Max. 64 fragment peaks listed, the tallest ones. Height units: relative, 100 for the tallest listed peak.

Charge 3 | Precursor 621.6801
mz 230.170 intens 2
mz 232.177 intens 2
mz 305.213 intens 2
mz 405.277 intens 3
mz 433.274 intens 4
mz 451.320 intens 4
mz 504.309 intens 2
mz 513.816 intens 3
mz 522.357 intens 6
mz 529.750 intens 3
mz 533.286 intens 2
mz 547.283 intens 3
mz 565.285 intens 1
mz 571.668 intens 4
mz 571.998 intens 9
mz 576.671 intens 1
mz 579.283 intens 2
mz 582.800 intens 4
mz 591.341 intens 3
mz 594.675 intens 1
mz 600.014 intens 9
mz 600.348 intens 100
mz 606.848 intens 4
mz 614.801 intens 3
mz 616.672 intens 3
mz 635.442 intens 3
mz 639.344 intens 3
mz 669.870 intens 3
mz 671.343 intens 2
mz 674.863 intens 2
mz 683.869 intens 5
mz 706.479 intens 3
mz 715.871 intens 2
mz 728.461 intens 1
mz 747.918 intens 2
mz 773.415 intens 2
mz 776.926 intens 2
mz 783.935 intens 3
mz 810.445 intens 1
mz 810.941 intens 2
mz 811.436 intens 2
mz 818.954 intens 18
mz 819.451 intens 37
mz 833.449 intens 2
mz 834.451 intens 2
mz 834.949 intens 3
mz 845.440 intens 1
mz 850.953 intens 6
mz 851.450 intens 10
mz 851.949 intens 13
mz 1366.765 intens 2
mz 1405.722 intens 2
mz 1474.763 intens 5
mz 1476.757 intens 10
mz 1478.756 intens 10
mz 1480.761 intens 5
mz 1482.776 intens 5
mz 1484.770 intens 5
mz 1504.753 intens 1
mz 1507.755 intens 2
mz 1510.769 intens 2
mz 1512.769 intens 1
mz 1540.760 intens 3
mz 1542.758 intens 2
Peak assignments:
  451.320 y1 +K[TMTpro]
  522.357 y2 +A
  635.442 y3 +L
  706.479 y4 +A
  606.848 y9++
  433.274 b1 +[TMTpro]-Q
  504.309 b2 +A
  1366.765 y11-CH4SO
  405.277 a1
  600.348 parent-CH4SO+++
  305.213 tag ion
Assignment: [TMTpro]-QAM[Oxidation]GEQAVALAK[TMTpro], carrying a sodium ion in place of a proton (+21.982 Da) at an undetermined site
Chance of being right: 0.40
Measured neutral mass: 1862.018 Da

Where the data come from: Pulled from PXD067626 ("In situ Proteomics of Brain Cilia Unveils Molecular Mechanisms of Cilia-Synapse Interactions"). Taxonomy: Mus musculus. Recorded for this sample: extract: streptavidin-enriched biotinylated proteins; fraction: fraction 6. The protease here was trypsin. Method used for fragmentation: HCD.